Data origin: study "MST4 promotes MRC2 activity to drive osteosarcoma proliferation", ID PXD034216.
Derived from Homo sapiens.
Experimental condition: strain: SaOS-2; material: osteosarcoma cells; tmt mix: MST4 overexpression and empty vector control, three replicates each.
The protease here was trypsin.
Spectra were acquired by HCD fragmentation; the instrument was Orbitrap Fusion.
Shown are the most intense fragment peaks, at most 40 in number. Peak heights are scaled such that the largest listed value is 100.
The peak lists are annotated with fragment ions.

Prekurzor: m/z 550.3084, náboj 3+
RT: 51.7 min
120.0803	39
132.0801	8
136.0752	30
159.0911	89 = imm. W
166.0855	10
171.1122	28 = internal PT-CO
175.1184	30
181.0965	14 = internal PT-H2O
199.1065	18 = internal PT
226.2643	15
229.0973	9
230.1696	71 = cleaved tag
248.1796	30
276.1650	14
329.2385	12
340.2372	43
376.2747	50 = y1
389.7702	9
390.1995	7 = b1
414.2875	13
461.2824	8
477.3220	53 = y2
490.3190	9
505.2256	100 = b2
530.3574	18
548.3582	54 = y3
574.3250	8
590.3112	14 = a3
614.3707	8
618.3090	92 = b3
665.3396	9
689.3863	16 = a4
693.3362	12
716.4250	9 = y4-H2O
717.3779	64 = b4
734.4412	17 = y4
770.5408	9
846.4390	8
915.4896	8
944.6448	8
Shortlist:
  (tmt)-C(cam)DLVPTWATK(tmt): 99%
Mods: a TMT 6/10/11-plex tag on the N-terminus, carbamidomethylation on C1 and a TMT 6/10/11-plex tag on K10
Elemental formula: C69[13C]8H123N15[15N]2O20S
Error: -1.6 ppm
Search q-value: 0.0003
Measured neutral mass: 1647.903 Da
Order not shown by the fragments: P5-T6